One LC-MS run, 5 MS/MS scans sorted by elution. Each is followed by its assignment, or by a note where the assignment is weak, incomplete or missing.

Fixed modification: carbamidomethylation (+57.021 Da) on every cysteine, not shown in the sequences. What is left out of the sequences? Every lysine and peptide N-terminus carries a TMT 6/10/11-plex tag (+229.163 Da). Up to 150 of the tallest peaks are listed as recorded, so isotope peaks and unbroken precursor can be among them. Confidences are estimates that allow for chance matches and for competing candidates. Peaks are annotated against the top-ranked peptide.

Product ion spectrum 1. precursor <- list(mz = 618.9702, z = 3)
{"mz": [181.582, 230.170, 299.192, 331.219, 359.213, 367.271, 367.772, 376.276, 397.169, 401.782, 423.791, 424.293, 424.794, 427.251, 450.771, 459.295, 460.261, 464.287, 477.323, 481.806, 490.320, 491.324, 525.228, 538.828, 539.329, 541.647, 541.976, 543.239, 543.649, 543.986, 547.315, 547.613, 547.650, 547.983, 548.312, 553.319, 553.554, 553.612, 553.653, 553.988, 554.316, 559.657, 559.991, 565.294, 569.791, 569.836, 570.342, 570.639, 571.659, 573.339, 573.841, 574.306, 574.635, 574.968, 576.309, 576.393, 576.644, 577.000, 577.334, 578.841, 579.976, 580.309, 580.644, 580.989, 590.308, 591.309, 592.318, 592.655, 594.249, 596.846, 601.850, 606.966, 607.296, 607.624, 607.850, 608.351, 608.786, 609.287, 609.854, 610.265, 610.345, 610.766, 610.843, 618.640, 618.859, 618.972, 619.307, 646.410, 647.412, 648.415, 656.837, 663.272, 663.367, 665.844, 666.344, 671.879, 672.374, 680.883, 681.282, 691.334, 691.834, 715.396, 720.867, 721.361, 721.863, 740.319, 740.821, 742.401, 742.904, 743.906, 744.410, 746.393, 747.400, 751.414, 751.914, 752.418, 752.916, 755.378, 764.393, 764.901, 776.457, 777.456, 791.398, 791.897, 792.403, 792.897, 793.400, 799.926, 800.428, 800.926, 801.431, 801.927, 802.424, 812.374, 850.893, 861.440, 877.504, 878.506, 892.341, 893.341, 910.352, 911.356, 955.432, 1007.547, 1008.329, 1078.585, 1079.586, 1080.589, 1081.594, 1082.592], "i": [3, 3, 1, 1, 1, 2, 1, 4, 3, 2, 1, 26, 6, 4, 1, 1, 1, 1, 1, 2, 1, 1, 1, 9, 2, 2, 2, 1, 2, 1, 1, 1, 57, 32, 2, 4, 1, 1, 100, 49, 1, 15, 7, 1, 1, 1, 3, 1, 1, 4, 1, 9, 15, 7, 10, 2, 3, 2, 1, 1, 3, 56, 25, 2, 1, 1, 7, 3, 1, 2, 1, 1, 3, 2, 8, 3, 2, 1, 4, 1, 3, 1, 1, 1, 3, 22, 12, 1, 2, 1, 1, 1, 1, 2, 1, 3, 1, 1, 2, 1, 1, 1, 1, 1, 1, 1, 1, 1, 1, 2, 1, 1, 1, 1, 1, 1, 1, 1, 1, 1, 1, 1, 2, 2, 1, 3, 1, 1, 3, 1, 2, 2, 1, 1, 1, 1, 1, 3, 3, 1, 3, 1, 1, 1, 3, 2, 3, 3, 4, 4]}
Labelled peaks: 230.170 = whole tag; 367.271 = y2++; 367.772 = y2++ isotope; 376.276 = y1+; 397.169 = b1+; 424.293 = y3++; 424.794 = y3++ isotope; 427.251 = b2-H3PO4+; 481.806 = y4++; 525.228 = b2+; 538.828 = y5++; 539.329 = y5++ isotope; 573.339 = y6-H3PO4++; 573.841 = y6-H3PO4++ isotope; 594.249 = b3-H2O+; 618.972 = p+++; 619.307 = p+++ isotope; 656.837 = y7-H2O++; 665.844 = y7++; 666.344 = y7++ isotope; 680.883 = y8-H3PO4++; 681.282 = b4-H3PO4+; 691.334 = b8-H3PO4++; 691.834 = b8-H3PO4++ isotope; 720.867 = y8-H2O++; 721.361 = y8-NH3++; 721.863 = y8-NH3++ isotope; 740.319 = b8++; 740.821 = b8++ isotope; 910.352 = b6-H3PO4+; 911.356 = b6-H3PO4+ isotope; 1008.329 = b6+
Peptide call: S[+79.9663]QSS[+79.9663]NDNKK [75%]; S[+79.9663]QS[+79.9663]SNDNKK [25%]
The peaks do not settle the modification site.

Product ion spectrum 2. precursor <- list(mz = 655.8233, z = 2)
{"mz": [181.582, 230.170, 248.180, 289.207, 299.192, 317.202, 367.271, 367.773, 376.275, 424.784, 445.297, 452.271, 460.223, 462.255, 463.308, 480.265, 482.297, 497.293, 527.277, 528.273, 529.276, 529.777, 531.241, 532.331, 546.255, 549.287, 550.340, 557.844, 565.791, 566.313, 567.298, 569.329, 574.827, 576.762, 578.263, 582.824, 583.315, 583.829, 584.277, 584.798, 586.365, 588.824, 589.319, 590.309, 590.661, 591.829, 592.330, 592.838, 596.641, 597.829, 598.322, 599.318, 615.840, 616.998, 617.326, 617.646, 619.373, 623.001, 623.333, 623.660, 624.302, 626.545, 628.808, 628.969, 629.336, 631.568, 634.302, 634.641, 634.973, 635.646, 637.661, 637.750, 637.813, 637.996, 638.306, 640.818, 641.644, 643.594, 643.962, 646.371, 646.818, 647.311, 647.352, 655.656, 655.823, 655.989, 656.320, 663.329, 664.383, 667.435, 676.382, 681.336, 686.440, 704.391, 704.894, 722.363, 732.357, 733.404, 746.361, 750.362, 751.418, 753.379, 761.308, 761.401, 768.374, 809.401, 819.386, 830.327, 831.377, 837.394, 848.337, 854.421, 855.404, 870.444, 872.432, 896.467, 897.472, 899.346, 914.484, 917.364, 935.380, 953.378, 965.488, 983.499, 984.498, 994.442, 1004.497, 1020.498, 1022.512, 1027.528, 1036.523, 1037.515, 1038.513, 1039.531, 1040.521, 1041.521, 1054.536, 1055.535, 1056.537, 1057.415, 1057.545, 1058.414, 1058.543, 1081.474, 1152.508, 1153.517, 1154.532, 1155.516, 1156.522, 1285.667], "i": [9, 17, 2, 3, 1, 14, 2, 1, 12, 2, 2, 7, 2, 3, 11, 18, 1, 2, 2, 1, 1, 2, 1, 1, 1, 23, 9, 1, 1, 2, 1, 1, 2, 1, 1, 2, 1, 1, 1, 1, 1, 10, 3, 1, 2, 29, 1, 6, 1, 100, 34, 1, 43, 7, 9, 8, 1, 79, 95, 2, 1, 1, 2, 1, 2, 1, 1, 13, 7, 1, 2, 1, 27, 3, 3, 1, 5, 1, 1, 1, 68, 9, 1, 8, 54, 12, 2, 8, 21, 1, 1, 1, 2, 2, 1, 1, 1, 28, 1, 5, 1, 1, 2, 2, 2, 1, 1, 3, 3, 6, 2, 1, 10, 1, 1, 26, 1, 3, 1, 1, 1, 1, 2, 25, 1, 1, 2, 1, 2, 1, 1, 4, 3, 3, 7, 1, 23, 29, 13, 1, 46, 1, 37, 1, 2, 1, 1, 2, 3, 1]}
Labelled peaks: 230.170 = whole tag; 289.207 = a1+; 317.202 = b1+; 376.275 = y1+; 445.297 = y2-H2O+; 452.271 = a2+; 462.255 = b2-H2O+; 463.308 = y2+; 480.265 = b2+; 532.331 = y3-H2O+; 549.287 = b3-H3PO4+; 550.340 = y3+; 646.371 = y4-H2O+; 646.818 = p-H2O++; 647.311 = p-NH3++; 647.352 = y4-NH3+; 655.823 = p++; 656.320 = p++ isotope; 663.329 = b4-H3PO4+; 664.383 = y4+; 733.404 = y5-H3PO4+; 750.362 = b5-H3PO4+; 761.308 = b4+; 830.327 = b5-H2O+; 831.377 = y5+; 837.394 = b6-H3PO4+; 848.337 = b5+; 896.467 = y6-H3PO4+; 897.472 = y6-H3PO4+ isotope; 917.364 = b6-H2O+; 994.442 = y6+
Peptide call: SYS[+79.9663]NSSK [99%]
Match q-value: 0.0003

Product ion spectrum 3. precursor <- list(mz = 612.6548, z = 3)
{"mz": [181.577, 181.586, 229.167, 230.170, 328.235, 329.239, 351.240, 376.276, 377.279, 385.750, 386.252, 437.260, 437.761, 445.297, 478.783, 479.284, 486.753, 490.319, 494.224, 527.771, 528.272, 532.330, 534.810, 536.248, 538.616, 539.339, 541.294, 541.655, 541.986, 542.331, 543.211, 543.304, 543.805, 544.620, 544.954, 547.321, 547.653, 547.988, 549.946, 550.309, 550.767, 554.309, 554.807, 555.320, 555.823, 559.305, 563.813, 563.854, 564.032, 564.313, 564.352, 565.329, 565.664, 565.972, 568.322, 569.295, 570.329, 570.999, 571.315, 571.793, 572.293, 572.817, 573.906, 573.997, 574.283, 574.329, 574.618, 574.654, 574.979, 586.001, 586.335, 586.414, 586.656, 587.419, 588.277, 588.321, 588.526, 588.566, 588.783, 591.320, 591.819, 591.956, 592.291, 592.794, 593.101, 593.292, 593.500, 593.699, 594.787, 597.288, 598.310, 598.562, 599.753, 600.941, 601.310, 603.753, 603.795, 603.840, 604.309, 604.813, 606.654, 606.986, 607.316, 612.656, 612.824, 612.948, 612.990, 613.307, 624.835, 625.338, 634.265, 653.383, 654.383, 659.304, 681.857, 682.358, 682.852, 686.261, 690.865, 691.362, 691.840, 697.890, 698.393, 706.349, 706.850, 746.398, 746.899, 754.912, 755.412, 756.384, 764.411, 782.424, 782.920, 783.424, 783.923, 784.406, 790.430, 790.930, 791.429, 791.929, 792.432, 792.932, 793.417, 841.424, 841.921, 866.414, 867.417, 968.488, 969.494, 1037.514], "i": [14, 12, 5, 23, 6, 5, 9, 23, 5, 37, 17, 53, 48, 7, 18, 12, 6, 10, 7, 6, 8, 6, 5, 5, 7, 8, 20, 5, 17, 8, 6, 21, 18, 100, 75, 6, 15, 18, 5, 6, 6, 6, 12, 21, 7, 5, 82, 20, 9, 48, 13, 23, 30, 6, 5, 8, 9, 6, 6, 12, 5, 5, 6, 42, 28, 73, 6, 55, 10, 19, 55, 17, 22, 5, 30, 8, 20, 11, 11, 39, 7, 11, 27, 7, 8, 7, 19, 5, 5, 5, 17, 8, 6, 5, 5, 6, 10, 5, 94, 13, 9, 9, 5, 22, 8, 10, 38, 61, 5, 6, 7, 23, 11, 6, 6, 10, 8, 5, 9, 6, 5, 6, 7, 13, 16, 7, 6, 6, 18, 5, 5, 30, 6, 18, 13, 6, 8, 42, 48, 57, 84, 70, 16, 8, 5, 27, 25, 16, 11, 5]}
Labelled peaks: 230.170 = whole tag; 351.240 = b2++; 376.276 = y1+; 377.279 = y1+ isotope; 385.750 = b3-H3PO4++; 386.252 = b3-H3PO4++ isotope; 478.783 = b5-H3PO4++; 479.284 = b5-H3PO4++ isotope; 490.319 = y2+; 527.771 = b5++; 528.272 = b5++ isotope; 543.304 = b6-H3PO4++; 543.805 = b6-H3PO4++ isotope; 592.291 = b6++; 592.794 = b6++ isotope; 593.292 = b6++ 2nd isotope; 606.654 = p-H2O+++; 606.986 = p-H2O+++ isotope; 607.316 = p-H2O+++ 2nd isotope; 612.656 = p+++; 612.990 = p+++ isotope; 624.835 = b7-H3PO4++; 625.338 = b7-H3PO4++ isotope; 653.383 = y3+; 654.383 = y3+ isotope; 681.857 = b8-H3PO4++; 697.890 = y8-H3PO4++; 698.393 = y8-H3PO4++ isotope; 764.411 = y4-H2O+; 782.424 = y4+; 783.424 = y4+ isotope; 968.488 = y6+; 969.494 = y6+ isotope; 1037.514 = b5-NH3+
Peptide call: NKS[+79.9663]GEEYNK [90%]
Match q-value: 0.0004

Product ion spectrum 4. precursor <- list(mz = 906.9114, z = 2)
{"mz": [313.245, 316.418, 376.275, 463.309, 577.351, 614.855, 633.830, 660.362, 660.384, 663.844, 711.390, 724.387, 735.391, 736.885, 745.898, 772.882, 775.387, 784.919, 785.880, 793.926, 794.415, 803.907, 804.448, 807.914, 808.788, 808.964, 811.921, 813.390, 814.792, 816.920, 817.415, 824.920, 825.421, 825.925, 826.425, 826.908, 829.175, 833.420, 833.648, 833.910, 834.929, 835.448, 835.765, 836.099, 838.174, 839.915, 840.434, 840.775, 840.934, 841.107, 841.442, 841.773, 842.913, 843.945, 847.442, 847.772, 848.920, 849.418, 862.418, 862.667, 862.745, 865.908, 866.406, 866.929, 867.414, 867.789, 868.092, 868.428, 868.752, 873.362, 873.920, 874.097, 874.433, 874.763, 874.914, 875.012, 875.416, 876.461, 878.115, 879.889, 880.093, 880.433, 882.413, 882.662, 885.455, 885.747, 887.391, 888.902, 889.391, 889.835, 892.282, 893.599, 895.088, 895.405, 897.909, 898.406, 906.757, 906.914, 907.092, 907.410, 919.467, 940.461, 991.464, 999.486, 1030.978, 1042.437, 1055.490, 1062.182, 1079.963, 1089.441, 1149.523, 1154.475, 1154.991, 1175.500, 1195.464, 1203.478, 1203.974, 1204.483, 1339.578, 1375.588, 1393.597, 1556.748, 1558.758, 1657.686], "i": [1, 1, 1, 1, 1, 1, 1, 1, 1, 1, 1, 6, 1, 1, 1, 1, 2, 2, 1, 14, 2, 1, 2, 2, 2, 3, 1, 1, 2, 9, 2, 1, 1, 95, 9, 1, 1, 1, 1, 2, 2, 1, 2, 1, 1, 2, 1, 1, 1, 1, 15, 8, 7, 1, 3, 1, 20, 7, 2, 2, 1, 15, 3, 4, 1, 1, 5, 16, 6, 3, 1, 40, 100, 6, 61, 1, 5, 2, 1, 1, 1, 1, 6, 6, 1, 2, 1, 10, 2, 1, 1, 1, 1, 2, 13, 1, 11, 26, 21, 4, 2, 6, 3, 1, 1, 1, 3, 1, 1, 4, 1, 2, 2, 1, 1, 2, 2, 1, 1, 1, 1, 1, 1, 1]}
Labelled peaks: 376.275 = y1+; 463.309 = y2+; 577.351 = y3+; 660.362 = b4-H3PO4+; 660.384 = y4-CH4SO+; 724.387 = y4+; 775.387 = b5-H3PO4+; 873.362 = b5+; 874.914 = p-CH4SO++; 875.416 = p-CH4SO++ isotope; 876.461 = y6-CH4SO+; 897.909 = p-H2O++; 898.406 = p-H2O++ isotope; 906.914 = p++; 907.410 = p++ isotope; 940.461 = y6+; 991.464 = b7-H3PO4+; 1055.490 = y7+; 1089.441 = b7+; 1339.578 = b10-H3PO4+
Peptide call: TIM[+15.9949]S[+79.9663]DTDM[+15.9949]NSK [80%]; T[+79.9663]IM[+15.9949]SDTDM[+15.9949]NSK [10%]
The peaks do not settle the modification site.

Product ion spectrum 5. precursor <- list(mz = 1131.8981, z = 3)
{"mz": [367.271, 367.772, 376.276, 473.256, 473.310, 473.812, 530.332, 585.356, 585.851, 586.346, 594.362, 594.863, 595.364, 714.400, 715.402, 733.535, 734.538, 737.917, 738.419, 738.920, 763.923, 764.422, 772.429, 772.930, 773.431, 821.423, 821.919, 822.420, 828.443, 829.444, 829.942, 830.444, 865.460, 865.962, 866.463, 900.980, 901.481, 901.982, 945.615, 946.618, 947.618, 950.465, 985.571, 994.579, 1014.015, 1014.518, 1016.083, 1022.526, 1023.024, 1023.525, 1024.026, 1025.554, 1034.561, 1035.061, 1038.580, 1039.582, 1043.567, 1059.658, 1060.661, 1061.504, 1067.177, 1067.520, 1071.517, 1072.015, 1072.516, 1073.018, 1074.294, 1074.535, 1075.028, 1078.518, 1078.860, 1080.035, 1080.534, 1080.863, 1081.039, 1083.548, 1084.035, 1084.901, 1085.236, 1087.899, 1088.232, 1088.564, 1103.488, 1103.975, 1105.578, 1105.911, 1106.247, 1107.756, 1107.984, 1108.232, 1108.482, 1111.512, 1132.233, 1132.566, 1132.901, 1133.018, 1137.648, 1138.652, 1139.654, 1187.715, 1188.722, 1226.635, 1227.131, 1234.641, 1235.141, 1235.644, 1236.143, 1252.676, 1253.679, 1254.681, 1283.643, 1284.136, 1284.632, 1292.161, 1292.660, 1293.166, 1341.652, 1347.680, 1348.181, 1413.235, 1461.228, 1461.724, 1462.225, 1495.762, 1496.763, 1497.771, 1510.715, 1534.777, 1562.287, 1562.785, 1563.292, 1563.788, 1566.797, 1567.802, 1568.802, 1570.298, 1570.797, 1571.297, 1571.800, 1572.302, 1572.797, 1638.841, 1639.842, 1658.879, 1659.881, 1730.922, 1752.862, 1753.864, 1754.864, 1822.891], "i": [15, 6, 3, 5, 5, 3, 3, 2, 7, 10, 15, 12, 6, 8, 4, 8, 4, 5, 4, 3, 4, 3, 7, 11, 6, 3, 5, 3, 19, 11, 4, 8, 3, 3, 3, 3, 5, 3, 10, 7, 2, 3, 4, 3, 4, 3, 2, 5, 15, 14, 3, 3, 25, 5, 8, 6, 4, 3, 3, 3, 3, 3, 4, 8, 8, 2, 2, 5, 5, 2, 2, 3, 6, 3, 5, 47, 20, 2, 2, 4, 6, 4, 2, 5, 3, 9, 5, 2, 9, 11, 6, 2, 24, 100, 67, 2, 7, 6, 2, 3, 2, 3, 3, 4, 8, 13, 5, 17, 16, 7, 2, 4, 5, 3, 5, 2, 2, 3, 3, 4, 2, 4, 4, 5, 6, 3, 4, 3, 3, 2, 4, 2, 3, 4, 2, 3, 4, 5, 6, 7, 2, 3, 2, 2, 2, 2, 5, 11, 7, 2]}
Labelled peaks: 367.271 = y2++; 367.772 = y2++ isotope; 376.276 = y1+; 473.256 = b2+; 473.310 = y4++; 473.812 = y4++ isotope; 530.332 = y5++; 585.356 = y6-H2O++; 585.851 = y6-NH3++; 586.346 = b3+; 594.362 = y6++; 594.863 = y6++ isotope; 595.364 = y6++ 2nd isotope; 714.400 = b4+; 715.402 = b4+ isotope; 733.535 = y2+; 734.538 = y2+ isotope; 737.917 = y9++; 738.419 = y9++ isotope; 738.920 = y9++ 2nd isotope; 772.429 = y10-H3PO4++; 772.930 = y10-H3PO4++ isotope; 773.431 = y10-H3PO4++ 2nd isotope; 821.423 = y10++; 821.919 = y10++ isotope; 822.420 = y10++ 2nd isotope; 828.443 = b5+; 829.444 = b5+ isotope; 830.444 = b5+ 2nd isotope; 865.460 = y12-H3PO4++; 865.962 = y12-H3PO4++ isotope; 866.463 = y12-H3PO4++ 2nd isotope; 900.980 = y13-H3PO4++; 901.481 = y13-H3PO4++ isotope; 901.982 = y13-H3PO4++ 2nd isotope; 945.615 = y4+; 946.618 = y4+ isotope; 947.618 = y4+ 2nd isotope; 1022.526 = y15-H3PO4++; 1038.580 = b7+; 1039.582 = b7+ isotope; 1059.658 = y5+; 1060.661 = y5+ isotope; 1071.517 = y15++; 1072.015 = y15++ isotope; 1072.516 = y15++ 2nd isotope; 1073.018 = y15++ 3rd isotope; 1080.035 = y16-H3PO4++; 1080.534 = y16-H3PO4++ isotope; 1081.039 = y16-H3PO4++ 2nd isotope; 1137.648 = b8+; 1138.652 = b8+ isotope; 1139.654 = b8+ 2nd isotope; 1187.715 = y6+; 1188.722 = y6+ isotope; 1235.644 = b9-NH3+; 1252.676 = b9+; 1253.679 = b9+ isotope; 1254.681 = b9+ 2nd isotope; 1461.228 = y22++; 1461.724 = y22++ isotope; 1462.225 = y22++ 2nd isotope; 1495.762 = b11+; 1496.763 = b11+ isotope; 1497.771 = b11+ 2nd isotope; 1566.797 = b12+; 1567.802 = b12+ isotope; 1568.802 = b12+ 2nd isotope; 1658.879 = y11-H3PO4+; 1659.881 = y11-H3PO4+ isotope; 1752.862 = b14+; 1753.864 = b14+ isotope; 1754.864 = b14+ 2nd isotope
Peptide call: NEIQNPLVDNEAADS[+79.9663]TADQNPDKK [80%]; NEIQNPLVDNEAADST[+79.9663]ADQNPDKK [20%]
The peaks do not settle the modification site.

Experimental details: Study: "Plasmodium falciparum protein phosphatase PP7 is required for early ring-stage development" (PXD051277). The analysed material came from Plasmodium falciparum 3D7. The study examines the role of the calcium-dependent phosphatase PP7 in asexual blood-stage Plasmodium falciparum using a rapamycin-inducible DiCre gene disruption line. Schizonts from vehicle (DMSO) and rapamycin-treated PP7-HA:loxP parasites (five replicates each) were pooled into one TMT10plex set for phosphoproteomics, so each run mixes both conditions. Experimental condition: strain: 3D7 DiCre PP7-HA:loxP; material: schizonts (saponin-lysed parasite pellet); medium: RPMI 1640 with Albumax II in human erythrocytes; extract: SMOAC phosphopeptide enrichment, basic reversed-phase fractionation; tmt channels: vehicle (DMSO) vs rapamycin-induced PP7 disruption, 5 each; fraction: fraction 4. Proteolysis: trypsin. Acquired on Orbitrap Eclipse with CID.